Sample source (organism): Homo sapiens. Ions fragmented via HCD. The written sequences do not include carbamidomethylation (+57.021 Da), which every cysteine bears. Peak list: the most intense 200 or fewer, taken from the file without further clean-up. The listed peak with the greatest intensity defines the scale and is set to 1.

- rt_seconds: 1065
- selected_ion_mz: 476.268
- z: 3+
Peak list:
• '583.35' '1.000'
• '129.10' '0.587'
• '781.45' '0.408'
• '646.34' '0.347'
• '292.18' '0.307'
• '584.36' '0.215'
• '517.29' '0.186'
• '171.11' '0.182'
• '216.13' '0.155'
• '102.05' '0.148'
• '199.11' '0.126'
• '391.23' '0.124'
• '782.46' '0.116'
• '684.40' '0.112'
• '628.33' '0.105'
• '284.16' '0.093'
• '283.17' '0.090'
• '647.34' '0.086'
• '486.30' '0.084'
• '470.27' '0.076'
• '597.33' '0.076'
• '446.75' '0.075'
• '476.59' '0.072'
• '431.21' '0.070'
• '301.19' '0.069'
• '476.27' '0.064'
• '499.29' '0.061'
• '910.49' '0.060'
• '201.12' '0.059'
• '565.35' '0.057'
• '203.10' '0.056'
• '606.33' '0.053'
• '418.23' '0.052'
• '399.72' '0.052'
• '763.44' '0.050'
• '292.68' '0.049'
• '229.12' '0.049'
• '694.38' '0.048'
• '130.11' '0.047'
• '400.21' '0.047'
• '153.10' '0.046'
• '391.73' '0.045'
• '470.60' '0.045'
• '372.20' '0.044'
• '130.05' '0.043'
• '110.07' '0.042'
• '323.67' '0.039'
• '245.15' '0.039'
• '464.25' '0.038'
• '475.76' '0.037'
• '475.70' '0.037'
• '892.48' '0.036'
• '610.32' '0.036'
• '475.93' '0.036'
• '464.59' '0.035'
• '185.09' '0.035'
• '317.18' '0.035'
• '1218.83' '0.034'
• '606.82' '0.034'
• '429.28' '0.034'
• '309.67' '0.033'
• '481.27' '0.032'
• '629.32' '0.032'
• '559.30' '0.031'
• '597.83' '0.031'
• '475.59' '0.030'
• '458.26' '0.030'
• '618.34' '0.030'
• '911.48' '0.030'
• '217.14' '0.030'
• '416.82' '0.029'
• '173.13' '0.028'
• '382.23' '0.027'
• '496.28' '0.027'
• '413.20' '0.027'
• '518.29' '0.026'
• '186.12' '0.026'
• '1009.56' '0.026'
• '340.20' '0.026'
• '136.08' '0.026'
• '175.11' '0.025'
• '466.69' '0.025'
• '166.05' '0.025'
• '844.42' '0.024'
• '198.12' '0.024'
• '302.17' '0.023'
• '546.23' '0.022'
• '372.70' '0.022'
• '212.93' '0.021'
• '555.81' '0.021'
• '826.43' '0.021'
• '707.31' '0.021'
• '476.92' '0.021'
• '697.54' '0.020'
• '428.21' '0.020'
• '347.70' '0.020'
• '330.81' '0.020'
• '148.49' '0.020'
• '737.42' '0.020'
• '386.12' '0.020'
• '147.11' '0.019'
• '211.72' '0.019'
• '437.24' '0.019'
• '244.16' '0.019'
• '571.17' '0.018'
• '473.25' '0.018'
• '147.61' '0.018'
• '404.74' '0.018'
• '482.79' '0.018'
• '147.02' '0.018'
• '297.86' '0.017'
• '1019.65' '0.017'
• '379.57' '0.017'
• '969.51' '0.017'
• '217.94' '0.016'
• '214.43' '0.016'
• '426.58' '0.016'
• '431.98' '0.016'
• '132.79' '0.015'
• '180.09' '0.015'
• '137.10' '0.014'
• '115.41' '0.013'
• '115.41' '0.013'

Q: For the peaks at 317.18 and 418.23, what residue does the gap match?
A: Gap of 101.05 observed, consistent with residue mass 101.05 for threonine (T).

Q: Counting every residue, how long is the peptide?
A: A total of 14 residues.

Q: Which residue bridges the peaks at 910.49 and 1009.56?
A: Gap 99.07: valine (V), residue mass 99.07.

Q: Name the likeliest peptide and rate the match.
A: SKTTVEPTPGKGPK, probability 99%

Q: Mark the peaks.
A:
583.35 → y6
129.10 → y1-18
781.45 → y8
646.34 → b6
292.18 → y6^2+
584.36 → y6 isotope
517.29 → b5
216.13 → b2
102.05 → immonium E
199.11 → b2-17
391.23 → y8^2+
782.46 → y8 isotope
684.40 → y7
628.33 → b6-18
284.16 → y3-17
283.17 → y3-18
647.34 → b6 isotope
486.30 → y5
470.27 → prec-18^3+
597.33 → y12-18^2+
446.75 → y9-18^2+
431.21 → int(TTVE)
301.19 → y3
499.29 → b5-18
910.49 → y9
201.12 → int(TV)
203.10 → int(TT)
606.33 → y12^2+
418.23 → b4
763.44 → y8-18
292.68 → y6^2+ isotope
229.12 → int(VE)
130.11 → y1-18 isotope
400.21 → b4-18
391.73 → y8^2+ isotope
470.60 → prec-18^3+ isotope
372.20 → b7^2+
323.67 → b6^2+
892.48 → y9-18
185.09 → int(TT-18)
317.18 → b3
429.28 → y4
481.27 → int(PTPGK)
629.32 → b6-17
597.83 → y12-18^2+ isotope
618.34 → a6
217.14 → b2 isotope
173.13 → int(TV-28)
382.23 → y8-18^2+
496.28 → y10-18^2+
186.12 → int(GK)
1009.56 → y10
340.20 → int(PGKG)
175.11 → int(TT-28)
844.42 → b8
198.12 → b2-18
302.17 → int(TTV)
372.70 → b7^2+ isotope
555.81 → y11^2+
826.43 → b8-18
147.11 → y1
244.16 → y2

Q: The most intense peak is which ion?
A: The peak at m/z 583.35 is the ion y6, which here means the last 6 residues (PGKGPK), charge 1+.

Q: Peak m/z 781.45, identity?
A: The signal at m/z 781.45 is annotated y8: the last 8 residues (PTPGKGPK), charge 1+.

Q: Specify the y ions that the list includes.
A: y1, y2, y3, y4, y5, y6, y7, y8, y9, y10, y11 and y12.